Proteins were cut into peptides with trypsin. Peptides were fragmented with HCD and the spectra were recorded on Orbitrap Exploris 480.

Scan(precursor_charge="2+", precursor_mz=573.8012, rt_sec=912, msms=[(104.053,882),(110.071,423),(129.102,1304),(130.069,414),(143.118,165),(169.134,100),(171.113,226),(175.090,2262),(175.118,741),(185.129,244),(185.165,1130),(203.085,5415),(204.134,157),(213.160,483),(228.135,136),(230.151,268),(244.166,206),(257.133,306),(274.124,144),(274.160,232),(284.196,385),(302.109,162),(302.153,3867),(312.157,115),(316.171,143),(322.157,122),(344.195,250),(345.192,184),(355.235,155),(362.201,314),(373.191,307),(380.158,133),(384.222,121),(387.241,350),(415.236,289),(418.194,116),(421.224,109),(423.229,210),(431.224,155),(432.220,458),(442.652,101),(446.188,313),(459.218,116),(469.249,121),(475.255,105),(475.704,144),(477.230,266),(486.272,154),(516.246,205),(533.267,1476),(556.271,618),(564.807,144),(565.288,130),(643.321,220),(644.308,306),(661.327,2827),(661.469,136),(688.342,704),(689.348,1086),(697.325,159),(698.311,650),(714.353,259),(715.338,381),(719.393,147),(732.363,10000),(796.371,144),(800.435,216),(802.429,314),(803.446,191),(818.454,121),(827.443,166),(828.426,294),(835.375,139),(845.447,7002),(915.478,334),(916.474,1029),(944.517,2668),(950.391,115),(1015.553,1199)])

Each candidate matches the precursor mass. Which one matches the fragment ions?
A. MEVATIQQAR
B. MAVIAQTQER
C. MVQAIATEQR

Option: B; peptide: MAVIAQTQER. A count of matched b and y ions gives 2 for A, 13 for B and 5 for C.

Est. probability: 99%
Peaks accounted for: 732.363 -> y6+, 845.447 -> y7+, 203.085 -> b2+, 302.153 -> b3+, 661.327 -> y5+, 944.517 -> y8+, 175.090 -> a2+, 533.267 -> y4+, 1015.553 -> y9+, 185.165 -> int VI-CO, 104.053 -> Imm-M, 175.118 -> y1+, 213.160 -> int VI, 432.220 -> y3+, 284.196 -> int AVI, 715.338 -> y6-NH3+, 387.241 -> a4+, 828.426 -> y7-NH3+, 415.236 -> b4+, 714.353 -> y6-H2O+, 185.129 -> int IA, 274.160 -> a3+, 171.113 -> int AV, 643.321 -> y5-H2O+, 423.229 -> y7++, 516.246 -> y4-NH3+, 827.443 -> y7-H2O+, 143.118 -> int AV-CO, 355.235 -> int AVIA, 486.272 -> b5+, 565.288 -> precursor-NH3++